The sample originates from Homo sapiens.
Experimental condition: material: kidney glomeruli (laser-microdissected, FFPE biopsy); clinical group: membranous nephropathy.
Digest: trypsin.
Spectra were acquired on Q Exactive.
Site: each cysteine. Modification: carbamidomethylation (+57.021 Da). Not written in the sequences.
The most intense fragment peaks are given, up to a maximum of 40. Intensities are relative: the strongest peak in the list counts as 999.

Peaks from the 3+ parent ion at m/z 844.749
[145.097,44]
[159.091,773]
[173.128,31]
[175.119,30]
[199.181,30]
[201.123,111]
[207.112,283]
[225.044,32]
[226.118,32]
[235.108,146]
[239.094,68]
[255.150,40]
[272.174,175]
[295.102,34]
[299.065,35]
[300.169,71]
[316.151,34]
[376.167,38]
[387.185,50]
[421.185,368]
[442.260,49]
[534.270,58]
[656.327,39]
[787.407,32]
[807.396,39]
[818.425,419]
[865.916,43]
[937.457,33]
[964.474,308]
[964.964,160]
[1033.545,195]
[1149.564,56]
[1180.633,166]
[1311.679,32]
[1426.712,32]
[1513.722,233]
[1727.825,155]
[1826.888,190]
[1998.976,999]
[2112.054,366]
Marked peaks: 159.091 is immonium W, 173.128 is int. TV-CO, 201.123 is int. TV, 207.112 is a2+, 235.108 is b2+, 272.174 is int. WL-CO, 300.169 is int. WL, 316.151 is int. TVD, 387.185 is int. ATVD, 421.185 is b3+, 534.270 is b4+, 656.327 is y11++, 787.407 is b7-H2O+, 818.425 is y7+, 964.474 is y17++, 1033.545 is y9+, 1149.564 is y20++, 1180.633 is y10+, 1311.679 is y11+, 1426.712 is y12+, 1513.722 is y13+, 1727.825 is y15+, 1826.888 is y16+, 1998.976 is y18+, 2112.054 is y19+
Candidate: SFWLATVDVSDMFSKP[+15.9949]QSETLK
Probability correct: 0.98
Intensity explained: 88%
Source protein: Collagen alpha-5(IV) chain (COL4A5, P29400)
Protein's organism: Homo sapiens
Specificity: one end was not made by the enzyme
Stretches of unproven order: S1-F2, D8-V9, S14-K15, P16-K22